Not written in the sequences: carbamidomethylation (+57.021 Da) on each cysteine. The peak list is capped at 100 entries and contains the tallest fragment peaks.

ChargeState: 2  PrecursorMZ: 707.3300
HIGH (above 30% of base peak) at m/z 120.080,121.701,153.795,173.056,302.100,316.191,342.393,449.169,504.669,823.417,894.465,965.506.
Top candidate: [Carbamyl]-EEFAAYAEDVVK
Certainty: tentative
Precursor neutral mass: 1412.645 Da
Identified fragments: imm(F) at 120.080, b1 at 173.056, b2 at 302.100, b3 at 449.169, y7 at 823.417, y8 at 894.465, y9 at 965.506

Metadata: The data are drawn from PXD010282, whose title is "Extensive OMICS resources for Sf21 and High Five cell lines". Species listed for the study: Spodoptera frugiperda and Trichoplusia ni. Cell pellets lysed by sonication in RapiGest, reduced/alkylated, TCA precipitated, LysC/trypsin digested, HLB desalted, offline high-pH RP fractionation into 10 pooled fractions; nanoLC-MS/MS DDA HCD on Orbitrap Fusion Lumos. Recorded for this sample: strain: High Five; material: cells; extract: tryptic peptides, high pH reversed-phase prefractionated; method: MaxQuant Andromeda peak list, HCD FTMS. The digest was prepared with trypsin. The software merged each recognised isotope cluster into one peak at charge 1.